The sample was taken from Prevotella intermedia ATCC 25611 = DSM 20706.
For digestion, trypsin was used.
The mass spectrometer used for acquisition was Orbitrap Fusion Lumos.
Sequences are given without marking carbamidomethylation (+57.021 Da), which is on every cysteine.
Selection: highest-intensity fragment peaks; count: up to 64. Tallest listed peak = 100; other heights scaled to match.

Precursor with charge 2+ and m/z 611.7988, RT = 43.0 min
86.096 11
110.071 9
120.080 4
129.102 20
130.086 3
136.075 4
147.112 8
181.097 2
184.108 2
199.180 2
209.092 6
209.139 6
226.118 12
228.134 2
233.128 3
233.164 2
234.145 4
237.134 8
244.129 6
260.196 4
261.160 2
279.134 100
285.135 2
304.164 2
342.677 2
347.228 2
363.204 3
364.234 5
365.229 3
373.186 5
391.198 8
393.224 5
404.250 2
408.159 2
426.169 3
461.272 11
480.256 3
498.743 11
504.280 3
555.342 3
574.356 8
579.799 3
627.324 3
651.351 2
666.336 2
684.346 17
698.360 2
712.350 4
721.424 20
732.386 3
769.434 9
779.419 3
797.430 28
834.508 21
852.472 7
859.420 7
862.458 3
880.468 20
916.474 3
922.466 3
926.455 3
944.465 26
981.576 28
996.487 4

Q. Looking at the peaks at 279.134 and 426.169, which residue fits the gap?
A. Gap 147.035: methionine (M) with oxidation, residue mass 147.035.

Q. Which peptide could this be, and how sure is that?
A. HVGVSFGLM(ox)PY - confident, 99%

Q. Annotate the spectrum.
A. [(279.134, "y2"), (797.430, "b8"), (944.465, "b9"), (880.468, "b9-CH4SO"), (684.346, "b7"), (226.118, "int GVS-H2O"), (86.096, "imm(L/I)"), (110.071, "imm(H)"), (769.434, "a8"), (391.198, "int GVSF"), (237.134, "b2"), (244.129, "int GVS"), (209.139, "a2"), (393.224, "b4"), (120.080, "imm(F)"), (136.075, "imm(Y)"), (926.455, "b9-H2O"), (480.256, "b5"), (779.419, "b8-H2O"), (426.169, "y3"), (922.466, "y9-CH4SO"), (579.799, "precursor-CH4SO^2+"), (916.474, "a9"), (627.324, "b6"), (365.229, "a4"), (408.159, "y3-H2O"), (342.677, "b7^2+"), (666.336, "b7-H2O")]